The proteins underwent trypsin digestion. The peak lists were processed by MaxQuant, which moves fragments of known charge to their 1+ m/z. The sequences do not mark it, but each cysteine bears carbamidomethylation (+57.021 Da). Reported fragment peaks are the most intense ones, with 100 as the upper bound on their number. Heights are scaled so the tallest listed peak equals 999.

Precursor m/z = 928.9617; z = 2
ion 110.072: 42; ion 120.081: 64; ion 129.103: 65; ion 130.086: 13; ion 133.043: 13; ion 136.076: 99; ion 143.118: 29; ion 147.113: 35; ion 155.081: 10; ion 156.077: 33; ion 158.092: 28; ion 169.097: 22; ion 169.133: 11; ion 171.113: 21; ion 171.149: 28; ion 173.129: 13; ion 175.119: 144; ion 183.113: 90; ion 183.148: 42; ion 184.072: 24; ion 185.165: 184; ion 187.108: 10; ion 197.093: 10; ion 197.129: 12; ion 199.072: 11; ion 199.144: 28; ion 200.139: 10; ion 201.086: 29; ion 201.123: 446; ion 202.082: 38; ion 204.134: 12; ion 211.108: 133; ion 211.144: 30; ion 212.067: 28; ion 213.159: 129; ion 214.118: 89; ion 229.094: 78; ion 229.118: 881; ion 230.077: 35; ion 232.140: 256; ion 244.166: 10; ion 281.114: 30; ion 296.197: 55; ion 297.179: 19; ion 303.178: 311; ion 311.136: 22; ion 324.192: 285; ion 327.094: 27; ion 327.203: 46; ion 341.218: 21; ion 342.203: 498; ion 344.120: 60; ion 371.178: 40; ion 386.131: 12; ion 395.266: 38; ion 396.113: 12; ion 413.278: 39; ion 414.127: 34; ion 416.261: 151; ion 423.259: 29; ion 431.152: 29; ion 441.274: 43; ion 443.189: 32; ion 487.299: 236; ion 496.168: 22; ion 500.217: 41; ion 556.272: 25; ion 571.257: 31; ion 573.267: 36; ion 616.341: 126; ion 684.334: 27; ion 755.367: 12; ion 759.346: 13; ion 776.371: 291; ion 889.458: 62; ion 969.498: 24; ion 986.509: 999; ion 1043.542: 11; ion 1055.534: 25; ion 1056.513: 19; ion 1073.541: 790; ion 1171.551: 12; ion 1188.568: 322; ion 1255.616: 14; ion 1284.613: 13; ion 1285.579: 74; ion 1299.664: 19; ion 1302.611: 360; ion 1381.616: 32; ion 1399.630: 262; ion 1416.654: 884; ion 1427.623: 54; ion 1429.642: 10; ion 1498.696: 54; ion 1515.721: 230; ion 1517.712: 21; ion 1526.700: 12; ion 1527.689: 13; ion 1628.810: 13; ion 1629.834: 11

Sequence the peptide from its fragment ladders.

With m/z 928.9617 and charge 2+, the precursor has a neutral mass of 1855.909 Da.

From the C-terminus, the y series, with water plus one proton (19.018) as its origin:
y1 175.119: +156.101 = R
y2 232.140: +57.021 = G
y3 303.178: +71.038 = A
y4 416.261: +113.083 = L/I
y5 487.299: +71.038 = A
y6 616.341: +129.042 = E
y7 776.371: +160.030 = C(+57.02)
y8 889.458: +113.087 = L/I
y9 986.509: +97.051 = P
y10 1073.541: +87.032 = S
y11 1188.568: +115.027 = D
y12 1302.611: +114.043 = N
y13 1416.654: +114.043 = N
y14 1515.721: +99.067 = V
y15 1628.810: +113.089 = L/I
Beyond the last y ion, up to the whole peptide (MH+): 228.11 = possibly D + L/I, or E + V, or M + P (order not shown)

b ions: N-terminus first, starting mass one proton (1.007):
b2 229.118: +228.111 = possibly D + L/I, or E + V, or M + P (order not shown)
b3 342.203: +113.085 = L/I
b4 441.274: +99.071 = V

So far the sequence reads [228.111 Da]LVNNDSPLCEALAGR, with masses in place of the unread parts. I and L are not distinguished.

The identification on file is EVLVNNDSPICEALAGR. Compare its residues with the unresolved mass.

- EV: calculated 228.111, observed 228.111
Whole peptide: calculated 1855.910 Da, measured 1855.909.

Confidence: confident, 99%
Ion assignments:
m/z 986.51: y9
m/z 1416.65: y13
m/z 229.12: b2
m/z 1073.54: y10
m/z 342.20: b3
m/z 201.12: a2
m/z 1302.61: y12
m/z 1188.57: y11
m/z 303.18: y3
m/z 776.37: y7
m/z 324.19: b3-H2O
m/z 1399.63: y13-NH3
m/z 232.14: y2
m/z 487.30: y5
m/z 1515.72: y14
m/z 185.17: VL-CO internal
m/z 416.26: y4
m/z 175.12: y1
m/z 211.11: b2-H2O
m/z 213.16: VL internal
m/z 616.34: y6
m/z 214.12: VN internal
m/z 229.09: NN internal
m/z 1285.58: y12-NH3
m/z 889.46: y8
m/z 344.12: NND internal
m/z 1498.70: y14-NH3
m/z 327.20: LVN internal
m/z 441.27: b4
m/z 183.15: PI-CO internal
m/z 500.22: PICE internal
m/z 413.28: a4
m/z 202.08: ND-CO internal
m/z 230.08: ND internal
m/z 443.19: VNND internal
m/z 571.26: PICEA internal
m/z 211.14: PI internal
m/z 431.15: NNDS internal
m/z 201.09: EA internal
m/z 423.26: b4-H2O
m/z 158.09: y1-NH3
m/z 684.33: PICEAL internal
m/z 1055.53: y10-H2O
m/z 1056.51: y10-NH3
m/z 1628.81: y15
m/z 133.04: imm C(cam)
m/z 759.35: y7-NH3
m/z 1171.55: y11-NH3